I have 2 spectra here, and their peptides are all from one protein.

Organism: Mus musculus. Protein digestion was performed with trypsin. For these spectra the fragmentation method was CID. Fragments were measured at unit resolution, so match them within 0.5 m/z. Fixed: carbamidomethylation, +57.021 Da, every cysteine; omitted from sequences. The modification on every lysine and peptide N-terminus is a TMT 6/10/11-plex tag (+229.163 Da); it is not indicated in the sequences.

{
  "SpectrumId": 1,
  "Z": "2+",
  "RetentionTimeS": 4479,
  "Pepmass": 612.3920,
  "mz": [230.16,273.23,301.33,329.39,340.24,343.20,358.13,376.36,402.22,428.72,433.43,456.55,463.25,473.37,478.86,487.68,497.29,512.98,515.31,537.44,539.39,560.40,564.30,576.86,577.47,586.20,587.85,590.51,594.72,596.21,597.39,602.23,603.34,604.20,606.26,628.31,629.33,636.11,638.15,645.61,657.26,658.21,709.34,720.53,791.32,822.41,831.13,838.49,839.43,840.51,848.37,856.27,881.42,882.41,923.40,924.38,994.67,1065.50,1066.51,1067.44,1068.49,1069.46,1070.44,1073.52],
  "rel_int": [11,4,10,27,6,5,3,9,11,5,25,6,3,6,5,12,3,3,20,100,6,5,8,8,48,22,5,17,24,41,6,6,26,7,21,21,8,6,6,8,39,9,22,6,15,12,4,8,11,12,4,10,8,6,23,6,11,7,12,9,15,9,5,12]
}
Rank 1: ATLLYGK
Assignment confidence: 0.99
Alternatives: none found
Peak assignments: 596.21 y3, 603.34 p-H2O++, 433.43 y2, 923.40 y6, 709.34 y4, 628.31 b4, 515.31 b3, 791.32 b5, 822.41 y5, 402.22 b2, 301.33 b1, 376.36 y1, 629.33 b4 isotope, 597.39 y3 isotope, 924.38 y6 isotope, 848.37 b6, 273.23 a1, 497.29 b3-H2O, 358.13 y1-H2O

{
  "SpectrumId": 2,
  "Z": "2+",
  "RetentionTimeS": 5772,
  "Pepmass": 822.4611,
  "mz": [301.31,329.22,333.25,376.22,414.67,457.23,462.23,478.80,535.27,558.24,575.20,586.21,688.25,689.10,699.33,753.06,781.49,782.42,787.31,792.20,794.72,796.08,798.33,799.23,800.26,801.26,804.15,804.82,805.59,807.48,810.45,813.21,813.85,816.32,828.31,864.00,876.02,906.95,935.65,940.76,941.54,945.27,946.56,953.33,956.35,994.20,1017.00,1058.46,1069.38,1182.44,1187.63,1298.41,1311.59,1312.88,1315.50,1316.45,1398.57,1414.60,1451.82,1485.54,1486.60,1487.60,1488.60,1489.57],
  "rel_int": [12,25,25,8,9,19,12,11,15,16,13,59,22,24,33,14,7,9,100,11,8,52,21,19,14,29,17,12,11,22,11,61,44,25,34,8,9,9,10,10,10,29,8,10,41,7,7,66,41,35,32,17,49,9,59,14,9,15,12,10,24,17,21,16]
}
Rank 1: VQELEQLIESAR
Assignment confidence: 0.99
Alternatives: none found
Peak assignments: 1058.46 y9, 813.21 p-H2O++, 1315.50 y11, 586.21 b3, 1311.59 b9, 956.35 b6, 1069.38 b7, 1182.44 b8, 828.31 b5, 699.33 b4, 1187.63 y10, 945.27 y8, 329.22 b1, 816.32 y7, 688.25 y6, 798.33 y7-H2O, 457.23 b2, 558.24 a3, 1316.45 y11 isotope, 575.20 y5, 462.23 y4, 810.45 b5-H2O, 1398.57 b10

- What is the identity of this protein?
  Small G protein signaling modulator 1 (Sgsm1, Q8BPQ7).

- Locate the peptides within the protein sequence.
  VQELEQLIESAR (91-102), ATLLYGK (254-260).

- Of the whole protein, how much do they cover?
  Of the 1093 residues in the protein, the peptides cover 19, or 2%.